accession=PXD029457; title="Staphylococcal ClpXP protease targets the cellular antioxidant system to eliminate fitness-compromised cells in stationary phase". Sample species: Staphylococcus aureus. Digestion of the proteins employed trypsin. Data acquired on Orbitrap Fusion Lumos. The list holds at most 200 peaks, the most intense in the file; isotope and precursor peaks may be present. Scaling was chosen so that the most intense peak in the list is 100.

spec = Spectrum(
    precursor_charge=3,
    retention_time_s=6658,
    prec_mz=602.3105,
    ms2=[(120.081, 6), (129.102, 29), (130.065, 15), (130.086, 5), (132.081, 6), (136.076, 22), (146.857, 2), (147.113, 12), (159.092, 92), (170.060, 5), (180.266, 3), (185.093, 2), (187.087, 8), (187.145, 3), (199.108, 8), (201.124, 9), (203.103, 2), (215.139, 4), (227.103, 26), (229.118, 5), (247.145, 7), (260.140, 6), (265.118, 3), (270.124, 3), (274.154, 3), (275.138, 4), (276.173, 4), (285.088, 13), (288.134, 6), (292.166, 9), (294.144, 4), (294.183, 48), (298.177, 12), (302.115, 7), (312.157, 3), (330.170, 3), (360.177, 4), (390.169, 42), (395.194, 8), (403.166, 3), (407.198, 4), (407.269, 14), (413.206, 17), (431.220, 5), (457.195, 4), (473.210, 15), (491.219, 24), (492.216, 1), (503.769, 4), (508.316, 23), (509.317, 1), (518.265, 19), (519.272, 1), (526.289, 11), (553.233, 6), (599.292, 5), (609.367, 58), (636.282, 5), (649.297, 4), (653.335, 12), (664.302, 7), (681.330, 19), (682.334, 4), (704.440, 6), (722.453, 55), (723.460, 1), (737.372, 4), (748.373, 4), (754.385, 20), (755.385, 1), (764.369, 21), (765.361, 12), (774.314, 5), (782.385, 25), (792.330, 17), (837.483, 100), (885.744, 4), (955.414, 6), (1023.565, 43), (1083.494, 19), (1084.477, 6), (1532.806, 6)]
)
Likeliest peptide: KYPEYTWDLTTIFK
Estimated confidence: 99%
Mods: none; Precursor mass error: +0.7 ppm; Bonds covered: 11 of 13; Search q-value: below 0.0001; Protein's organism: Staphylococcus aureus; Observed mass: 1803.910 Da
Peak annotations: 120.081 -> immonium F, 129.102 -> y1-H2O, 130.086 -> y1-NH3, 136.076 -> immonium Y, 147.113 -> y1, 159.092 -> immonium W, 185.093 -> int. TT-H2O, 187.145 -> int. LT-CO, 199.108 -> int. PE-CO, 201.124 -> int. DL-CO, 203.103 -> int. TT, 215.139 -> int. LT, 227.103 -> int. PE, 229.118 -> int. DL, 260.140 -> int. TW-CO, 265.118 -> int. YT, 270.124 -> int. TW-H2O, 274.154 -> b2-H2O, 275.138 -> b2-NH3, 276.173 -> y2-H2O, 288.134 -> int. TW, 292.166 -> b2, 294.183 -> y2, 302.115 -> int. WD, 312.157 -> int. DLT-H2O, 330.170 -> int. DLT, 390.169 -> int. YPE, 403.166 -> int. TWD, 407.269 -> y3, 431.220 -> int. DLTT, 491.219 -> int. PEYT, 503.769 -> y8-NH3^2, 508.316 -> y4, 509.317 -> y4 M+1, 518.265 -> b4, 519.272 -> b4 M+1, 553.233 -> int. YPEY, 609.367 -> y5, 649.297 -> b10^2, 653.335 -> a5, 664.302 -> b5-NH3, 681.330 -> b5, 682.334 -> b5 M+1, 704.440 -> y6-H2O, 722.453 -> y6, 723.460 -> y6 M+1, 748.373 -> y12-H2O^2, 754.385 -> a6, 755.385 -> a6 M+1, 764.369 -> b6-H2O, 765.361 -> b6-NH3, 782.385 -> b6, 792.330 -> int. PEYTWD, 837.483 -> y7, 1023.565 -> y8, 1083.494 -> b8